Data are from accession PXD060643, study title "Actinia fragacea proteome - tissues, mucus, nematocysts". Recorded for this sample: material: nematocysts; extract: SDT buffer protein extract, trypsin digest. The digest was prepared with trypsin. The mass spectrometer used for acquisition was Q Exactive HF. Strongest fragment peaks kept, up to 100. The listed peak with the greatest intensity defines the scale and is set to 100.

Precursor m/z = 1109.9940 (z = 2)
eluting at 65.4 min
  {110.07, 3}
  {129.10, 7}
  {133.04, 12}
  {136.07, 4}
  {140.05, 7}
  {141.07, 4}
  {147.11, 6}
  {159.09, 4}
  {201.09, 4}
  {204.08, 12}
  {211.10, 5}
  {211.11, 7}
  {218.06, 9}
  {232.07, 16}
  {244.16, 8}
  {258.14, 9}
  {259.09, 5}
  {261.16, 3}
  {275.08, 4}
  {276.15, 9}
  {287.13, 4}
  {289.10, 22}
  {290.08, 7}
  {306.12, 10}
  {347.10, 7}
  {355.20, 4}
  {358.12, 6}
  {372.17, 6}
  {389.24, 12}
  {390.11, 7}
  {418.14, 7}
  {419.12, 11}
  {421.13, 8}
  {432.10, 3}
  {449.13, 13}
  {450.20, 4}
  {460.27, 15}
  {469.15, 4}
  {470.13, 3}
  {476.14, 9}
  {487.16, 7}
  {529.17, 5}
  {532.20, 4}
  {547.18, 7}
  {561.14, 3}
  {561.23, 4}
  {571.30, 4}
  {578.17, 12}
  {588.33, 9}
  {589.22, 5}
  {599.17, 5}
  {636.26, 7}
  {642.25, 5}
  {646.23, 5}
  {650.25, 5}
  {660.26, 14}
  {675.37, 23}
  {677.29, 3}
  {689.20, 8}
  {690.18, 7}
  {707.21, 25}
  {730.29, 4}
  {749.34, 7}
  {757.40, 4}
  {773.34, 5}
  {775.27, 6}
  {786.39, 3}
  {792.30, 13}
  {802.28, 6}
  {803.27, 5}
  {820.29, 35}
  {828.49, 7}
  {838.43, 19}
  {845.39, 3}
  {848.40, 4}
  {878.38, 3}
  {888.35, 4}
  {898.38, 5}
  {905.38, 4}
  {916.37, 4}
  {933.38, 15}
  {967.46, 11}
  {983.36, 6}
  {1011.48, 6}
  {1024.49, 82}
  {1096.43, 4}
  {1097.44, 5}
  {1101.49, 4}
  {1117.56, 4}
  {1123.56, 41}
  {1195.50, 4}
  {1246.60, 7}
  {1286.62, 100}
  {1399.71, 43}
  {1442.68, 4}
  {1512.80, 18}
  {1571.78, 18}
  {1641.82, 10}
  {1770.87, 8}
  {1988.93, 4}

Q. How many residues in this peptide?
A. 19 amino acid residues.

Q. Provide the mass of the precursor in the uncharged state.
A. 2217.973 Da. Working: subtract the proton mass 1.00728 from the m/z, then multiply by 2.

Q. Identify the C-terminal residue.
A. Lysine (K).

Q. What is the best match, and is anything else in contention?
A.
* C(+57.02)AGC(+57.02)EELIYVGEYSQAIEK (probable, 90%)

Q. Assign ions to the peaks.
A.
129.10,y(1)-18
133.04,a(1)
136.07,imm. Y
147.11,y(1)
204.08,a(2)
218.06,int. GC(+57.02)
232.07,b(2)
258.14,y(2)-18
259.09,int. EE
276.15,y(2)
287.13,int. SQA
289.10,b(3)
290.08,int. C(+57.02)E
347.10,int. GC(+57.02)E
372.17,int. EEL
389.24,y(3)
418.14,int. AGC(+57.02)E
419.12,int. C(+57.02)EE
421.13,a(4)
449.13,b(4)
450.20,int. YSQA
460.27,y(4)
476.14,int. GC(+57.02)EE
532.20,int. C(+57.02)EEL
571.30,y(5)-17
578.17,b(5)
588.33,y(5)
675.37,y(6)
689.20,b(6)-18
707.21,b(6)
792.30,a(7)
802.28,b(7)-18
820.29,b(7)
838.43,y(7)
905.38,a(8)
933.38,b(8)
967.46,y(8)
1024.49,y(9)
1096.43,b(9)
1097.44,b(9) M+1
1101.49,p-17^2
1123.56,y(10)
1195.50,b(10)
1286.62,y(11)
1399.71,y(12)
1512.80,y(13)
1641.82,y(14)
1770.87,y(15)

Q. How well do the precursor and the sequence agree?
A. Using the theoretical m/z of 1110.0034, one obtains an error of -8.5 ppm.